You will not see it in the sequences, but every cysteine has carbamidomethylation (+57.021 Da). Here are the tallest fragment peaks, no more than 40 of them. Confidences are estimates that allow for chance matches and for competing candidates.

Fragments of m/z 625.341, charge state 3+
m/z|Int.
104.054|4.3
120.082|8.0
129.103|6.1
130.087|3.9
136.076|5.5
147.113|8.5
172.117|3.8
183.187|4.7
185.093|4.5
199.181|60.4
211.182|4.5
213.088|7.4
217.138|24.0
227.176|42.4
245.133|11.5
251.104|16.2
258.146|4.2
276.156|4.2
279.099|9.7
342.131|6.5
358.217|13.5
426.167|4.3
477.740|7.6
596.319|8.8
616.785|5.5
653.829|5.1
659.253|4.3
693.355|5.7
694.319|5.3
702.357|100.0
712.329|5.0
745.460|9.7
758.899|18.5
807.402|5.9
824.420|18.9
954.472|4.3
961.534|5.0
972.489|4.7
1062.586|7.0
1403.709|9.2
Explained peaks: 702.357 y12^2+, 199.181 a2, 227.176 b2, 217.138 internal IM-CO, 824.420 y14^2+, 758.899 y13^2+, 358.217 b3, 245.133 internal IM, 745.460 y6, 1403.709 y12, 596.319 y10^2+, 147.113 y1, 213.088 internal PD, 1062.586 y9, 342.131 internal PDE, 129.103 y1-H2O, 693.355 y12-H2O^2+, 653.829 y11^2+, 961.534 y8, 185.093 internal PD-CO, 659.253 internal PDETTD, 104.054 immonium M, 276.156 y2, 258.146 y2-H2O, 130.087 y1-NH3
Candidate: IIMLPDETTDLRTVEK, 99%
Theoretical neutral mass: 1872.9867 Da
Protein: Serpin B6 (SERPINB6, P35237)
Protein positions: 231-246
Observed mass: 1873.001 Da

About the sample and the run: The biological source of the sample is Homo sapiens. Sample details: material: colorectal tissue, microdissected cells (FFPE); clinical group: adenoma. Note that fragmentation was by HCD.